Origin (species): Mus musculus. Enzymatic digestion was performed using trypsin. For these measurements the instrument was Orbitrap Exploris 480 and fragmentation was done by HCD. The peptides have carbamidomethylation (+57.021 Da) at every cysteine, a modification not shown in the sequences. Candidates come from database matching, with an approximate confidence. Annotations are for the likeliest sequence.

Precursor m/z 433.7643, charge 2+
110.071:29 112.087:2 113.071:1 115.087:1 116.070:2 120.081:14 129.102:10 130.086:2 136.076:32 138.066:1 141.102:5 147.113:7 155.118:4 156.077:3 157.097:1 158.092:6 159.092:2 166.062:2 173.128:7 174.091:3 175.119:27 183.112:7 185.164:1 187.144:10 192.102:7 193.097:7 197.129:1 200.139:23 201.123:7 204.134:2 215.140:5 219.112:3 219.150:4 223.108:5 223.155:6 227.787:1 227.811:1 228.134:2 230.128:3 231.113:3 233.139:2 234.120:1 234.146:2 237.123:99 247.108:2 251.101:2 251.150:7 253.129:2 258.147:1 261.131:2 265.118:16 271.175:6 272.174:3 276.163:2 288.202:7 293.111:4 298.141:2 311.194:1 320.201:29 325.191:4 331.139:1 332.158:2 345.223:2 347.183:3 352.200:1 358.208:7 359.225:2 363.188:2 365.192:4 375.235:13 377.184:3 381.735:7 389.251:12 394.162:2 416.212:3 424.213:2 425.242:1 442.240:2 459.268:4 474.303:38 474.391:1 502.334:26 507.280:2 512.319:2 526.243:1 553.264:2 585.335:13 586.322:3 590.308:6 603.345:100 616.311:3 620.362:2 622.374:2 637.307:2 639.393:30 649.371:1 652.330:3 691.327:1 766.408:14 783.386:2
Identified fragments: 110.071 imm H, 112.087 imm R-NH3, 158.092 y1-NH3, 175.119 y1, 200.139 a2, 228.134 b2, 271.175 y2-NH3, 288.202 y2, 311.194 y5-H2O++, 320.201 y5++, 347.183 b3-H2O, 352.200 internal-HLT, 365.192 b3, 389.251 y3, 502.334 y4, 639.393 y5
Sequence: NIHLTLR
Probability correct: 0.95
Close rivals: none close
PTMs: none | Formula: C38H67N13O10 | Theoretical neutral mass: 865.5134 Da | Mass error: +0.8 ppm | Matched intensity: 27% | Bond coverage: 5 of 6 | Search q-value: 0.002 | From protein: NmrA-like family domain-containing protein 1 (Nmral1, Q8K2T1) | Position in protein: 281-287 | Protein's organism: Mus musculus | Observed mass: 865.514 Da
Looks chimeric with: TYEVSLR, 2+, precursor 434.23. Ions: 265.118 b2, 375.235 y3, 394.162 b3, 474.303 y4, 603.345 y5, 766.408 y6